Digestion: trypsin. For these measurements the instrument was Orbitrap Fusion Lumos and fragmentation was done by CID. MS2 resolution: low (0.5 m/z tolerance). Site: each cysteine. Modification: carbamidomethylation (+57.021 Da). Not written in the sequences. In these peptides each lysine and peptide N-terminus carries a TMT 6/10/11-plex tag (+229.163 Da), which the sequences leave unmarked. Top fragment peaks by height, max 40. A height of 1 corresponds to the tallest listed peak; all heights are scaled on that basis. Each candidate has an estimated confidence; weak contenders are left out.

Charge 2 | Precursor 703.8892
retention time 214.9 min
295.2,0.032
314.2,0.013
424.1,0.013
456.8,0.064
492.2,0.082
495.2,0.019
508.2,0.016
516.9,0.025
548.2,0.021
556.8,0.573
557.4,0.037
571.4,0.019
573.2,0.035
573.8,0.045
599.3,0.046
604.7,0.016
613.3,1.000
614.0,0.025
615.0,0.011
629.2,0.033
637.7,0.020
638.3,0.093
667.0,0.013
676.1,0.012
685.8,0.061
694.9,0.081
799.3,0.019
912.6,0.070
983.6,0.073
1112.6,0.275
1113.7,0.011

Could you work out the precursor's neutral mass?
Evaluating 2 × (m/z − 1.00728) gives 1405.764 Da.

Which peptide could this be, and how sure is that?
ELVNNLAEIY
Est. probability: 99%
Also possible: n/a

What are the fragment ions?
| m/z | ion |
|---|---|
| 295.2 | y2 |
| 495.2 | y4 |
| 694.9 | parent-H2O++ |
| 912.6 | b6 |
| 983.6 | b7 |
| 1112.6 | b8 |
| 1113.7 | b8 isotope |